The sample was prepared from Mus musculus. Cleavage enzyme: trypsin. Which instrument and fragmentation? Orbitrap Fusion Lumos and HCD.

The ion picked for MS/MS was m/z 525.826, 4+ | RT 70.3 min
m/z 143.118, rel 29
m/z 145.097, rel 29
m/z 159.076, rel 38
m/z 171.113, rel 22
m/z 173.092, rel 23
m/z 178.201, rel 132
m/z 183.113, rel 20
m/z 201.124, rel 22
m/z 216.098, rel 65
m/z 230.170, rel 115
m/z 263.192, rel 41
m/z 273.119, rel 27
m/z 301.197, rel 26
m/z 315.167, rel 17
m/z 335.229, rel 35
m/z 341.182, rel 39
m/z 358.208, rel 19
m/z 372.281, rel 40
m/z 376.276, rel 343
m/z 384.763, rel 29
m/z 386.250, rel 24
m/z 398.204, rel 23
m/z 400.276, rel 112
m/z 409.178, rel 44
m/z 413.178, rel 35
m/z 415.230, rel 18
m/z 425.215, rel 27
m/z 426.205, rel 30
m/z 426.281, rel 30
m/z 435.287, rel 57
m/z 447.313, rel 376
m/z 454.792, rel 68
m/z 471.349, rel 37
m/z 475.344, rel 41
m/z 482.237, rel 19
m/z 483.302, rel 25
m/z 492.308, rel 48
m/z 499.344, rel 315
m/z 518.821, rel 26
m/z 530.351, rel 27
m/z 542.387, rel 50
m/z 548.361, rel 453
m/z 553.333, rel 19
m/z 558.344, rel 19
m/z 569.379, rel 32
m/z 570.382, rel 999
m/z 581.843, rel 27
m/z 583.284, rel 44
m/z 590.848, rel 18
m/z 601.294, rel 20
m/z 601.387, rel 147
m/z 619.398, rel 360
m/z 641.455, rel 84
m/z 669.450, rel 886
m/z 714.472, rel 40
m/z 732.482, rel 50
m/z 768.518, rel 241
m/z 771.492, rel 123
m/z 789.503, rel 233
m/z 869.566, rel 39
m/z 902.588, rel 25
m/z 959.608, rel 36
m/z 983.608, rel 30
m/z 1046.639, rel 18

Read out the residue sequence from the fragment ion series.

The precursor m/z of 525.826 at charge 4+ translates to a neutral mass of 2099.275 Da.

Reading from the C-terminal end, the y series starts at water plus a proton (19.018):
y1 376.276: +357.258 = K(+229.16)
y2 447.313: +71.037 = A
y3 548.361: +101.048 = T
y4 619.398: +71.037 = A
y5 732.482: +113.084 = L/I
y6 789.503: +57.021 = G
y7 902.588: +113.085 = L/I
y8 959.608: +57.020 = G
y9 1046.639: +87.031 = S
Last y ion to MH+: 1053.64 = residues left unassigned

Series: b; read from: N-terminus; start: a proton (1.007):
b2 400.276: +399.269 = a gap that may be A + V, or G + L/I, after taking off the terminal +229.16 (this step gives no order)
b3 499.344: +99.068 = V
b4 570.382: +71.038 = A
b5 669.450: +99.068 = V
b6 768.518: +99.068 = V
b7 869.566: +101.048 = T
b(n) 983.608: +114.042 = maybe N, or G + G

Across the two ladders, b 983.608 to the complement of y 1046.639: 71.04 = A

These singly charged ions give only part of the sequence: [399.269 Da]VAVVT[114.042 Da]ASGLGLATAK[TMT6plex]. Read L as L or I.

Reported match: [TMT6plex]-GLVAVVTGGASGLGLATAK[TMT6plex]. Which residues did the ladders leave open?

[TMT6plex]-GL accounts for the 399.269 gap (calc. 399.268).
GG accounts for the 114.042 gap (calc. 114.043).
Whole peptide: calculated 2099.272 Da, measured 2099.275.

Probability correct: 99%
Annotated peaks: internal-VA-CO 143.118 | internal-AT-CO 145.097 | internal-TG 159.076 | internal-VA 171.113 | internal-AT 173.092 | internal-VT-H2O 183.113 | internal-VT 201.124 | internal-TGG 216.098 | whole tag 230.170 | internal-GGAS 273.119 | y4-H2O 2+ 301.197 | internal-VTGG 315.167 | a2 372.281 | y1 376.276 | y6-H2O 2+ 386.250 | b2 400.276 | y2 447.313 | a3 471.349 | b3 499.344 | y3-H2O 530.351 | a4 542.387 | y3 548.361 | b4 570.382 | y4-H2O 601.387 | y4 619.398 | a5 641.455 | b5 669.450 | y5-H2O 714.472 | y5 732.482 | b6 768.518 | y6-H2O 771.492 | y6 789.503 | b7 869.566 | y7 902.588 | y8 959.608 | b9 983.608 | y9 1046.639